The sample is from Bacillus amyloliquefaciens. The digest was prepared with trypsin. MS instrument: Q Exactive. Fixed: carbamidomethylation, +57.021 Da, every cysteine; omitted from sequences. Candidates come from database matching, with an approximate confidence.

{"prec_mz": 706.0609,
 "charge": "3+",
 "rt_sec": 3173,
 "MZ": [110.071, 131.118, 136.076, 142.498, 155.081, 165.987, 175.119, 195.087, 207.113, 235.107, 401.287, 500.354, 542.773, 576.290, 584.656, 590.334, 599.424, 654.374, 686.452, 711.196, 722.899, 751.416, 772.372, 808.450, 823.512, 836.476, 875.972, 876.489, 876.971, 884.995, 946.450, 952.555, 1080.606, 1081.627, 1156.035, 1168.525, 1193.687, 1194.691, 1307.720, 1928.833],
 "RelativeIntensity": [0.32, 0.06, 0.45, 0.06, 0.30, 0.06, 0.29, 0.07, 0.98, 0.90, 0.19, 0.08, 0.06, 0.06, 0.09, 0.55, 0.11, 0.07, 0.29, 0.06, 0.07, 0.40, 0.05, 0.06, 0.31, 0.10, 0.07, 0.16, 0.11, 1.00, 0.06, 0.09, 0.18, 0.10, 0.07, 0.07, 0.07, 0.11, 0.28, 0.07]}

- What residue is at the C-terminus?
  Arginine, i.e. R.

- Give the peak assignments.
  110.071 → Imm-H
136.076 → Imm-Y
155.081 → int(PG)
175.119 → y1
195.087 → int(GH)
207.113 → a2
235.107 → b2
401.287 → y3
500.354 → y4
576.290 → int(PGIGHN)
590.334 → y16+++
599.424 → y5
654.374 → y11++
686.452 → y6
722.899 → y12++
751.416 → y13++
823.512 → y7
836.476 → y15++
876.489 → y16-NH3++
884.995 → y16++
952.555 → y8
1080.606 → y9
1193.687 → y10
1307.720 → y11

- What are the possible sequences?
  AYIPGIGHNLQEHSVVLIR
Match confidence: very strong